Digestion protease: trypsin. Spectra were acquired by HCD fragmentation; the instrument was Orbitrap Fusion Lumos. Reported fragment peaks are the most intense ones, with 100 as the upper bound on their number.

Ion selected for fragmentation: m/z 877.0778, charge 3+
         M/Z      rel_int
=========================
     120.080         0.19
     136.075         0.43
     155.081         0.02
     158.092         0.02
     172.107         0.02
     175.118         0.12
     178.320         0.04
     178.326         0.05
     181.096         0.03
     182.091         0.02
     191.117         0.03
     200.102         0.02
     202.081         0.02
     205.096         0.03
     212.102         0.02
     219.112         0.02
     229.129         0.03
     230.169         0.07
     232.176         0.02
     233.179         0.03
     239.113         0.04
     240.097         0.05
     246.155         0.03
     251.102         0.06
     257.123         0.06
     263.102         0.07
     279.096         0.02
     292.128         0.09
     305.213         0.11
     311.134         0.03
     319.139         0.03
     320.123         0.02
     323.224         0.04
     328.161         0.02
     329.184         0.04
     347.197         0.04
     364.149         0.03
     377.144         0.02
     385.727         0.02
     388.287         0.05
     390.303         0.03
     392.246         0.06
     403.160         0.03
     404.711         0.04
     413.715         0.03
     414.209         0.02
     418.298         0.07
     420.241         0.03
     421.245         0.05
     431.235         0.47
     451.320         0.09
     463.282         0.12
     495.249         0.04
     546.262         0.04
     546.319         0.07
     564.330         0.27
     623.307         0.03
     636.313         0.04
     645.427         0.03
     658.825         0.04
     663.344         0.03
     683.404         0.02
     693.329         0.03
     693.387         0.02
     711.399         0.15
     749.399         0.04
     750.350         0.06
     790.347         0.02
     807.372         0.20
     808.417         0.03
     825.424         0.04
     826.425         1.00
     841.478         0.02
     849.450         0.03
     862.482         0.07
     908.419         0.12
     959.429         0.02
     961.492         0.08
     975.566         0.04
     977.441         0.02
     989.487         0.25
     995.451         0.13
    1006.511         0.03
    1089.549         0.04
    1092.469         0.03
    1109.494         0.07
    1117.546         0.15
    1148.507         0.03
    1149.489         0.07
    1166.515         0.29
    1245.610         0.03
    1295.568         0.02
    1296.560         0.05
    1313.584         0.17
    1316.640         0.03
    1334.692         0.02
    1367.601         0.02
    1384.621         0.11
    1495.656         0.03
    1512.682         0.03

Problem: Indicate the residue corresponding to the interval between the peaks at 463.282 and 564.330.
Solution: gap=101.048; residue=threonine (T); residue mass=101.048

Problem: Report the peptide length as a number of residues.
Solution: 22 residues in total.

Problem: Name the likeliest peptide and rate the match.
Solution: {"[+304.2071]-SATFDYQQAFGNSTGGFDGQAR": 0.99}

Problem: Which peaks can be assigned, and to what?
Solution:
immonium F: 120.080
immonium Y: 136.075
y1-NH3: 158.092
int(QA-CO): 172.107
y1: 175.118
int(AF-CO): 191.117
int(QA): 200.102
int(NS): 202.081
int(FG): 205.096
int(AF): 219.112
y2-NH3: 229.129
y2: 246.155
int(DY-CO): 251.102
int(QQ): 257.123
int(FD): 263.102
int(DY): 279.096
int(YQ): 292.128
intact tag: 305.213
int(FGN): 319.139
int(GFD): 320.123
int(QQA): 328.161
int(TFD): 364.149
int(GGFD): 377.144
b1: 392.246
y4-NH3: 414.209
y4: 431.235
b2: 463.282
y5: 546.262
b3-H2O: 546.319
b3: 564.330
a4: 683.404
y6: 693.329
b4-H2O: 693.387
b4: 711.399
y7: 750.350
y8-NH3: 790.347
y8: 807.372
b5-H2O: 808.417
b5: 826.425
y9: 908.419
a6: 961.492
y10-H2O: 977.441
b6: 989.487
y10: 995.451
a7: 1089.549
y11-NH3: 1092.469
y11: 1109.494
b7: 1117.546
y12-H2O: 1148.507
y12-NH3: 1149.489
y12: 1166.515
b8: 1245.610
y13-H2O: 1295.568
y13-NH3: 1296.560
y13: 1313.584
b9: 1316.640
y14-NH3: 1367.601
y14: 1384.621
y15-NH3: 1495.656
y15: 1512.682

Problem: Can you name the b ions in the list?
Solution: b1, b2, b3, b4, b5, b6, b7, b8 and b9.

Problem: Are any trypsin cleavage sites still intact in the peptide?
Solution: None were missed.

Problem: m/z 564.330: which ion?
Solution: At m/z 564.330: b3, corresponding to the first 3 residues (SAT), charge 1+.

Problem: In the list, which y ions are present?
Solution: y1, y2, y4, y5, y6, y7, y8, y9, y10, y11, y12, y13, y14 and y15.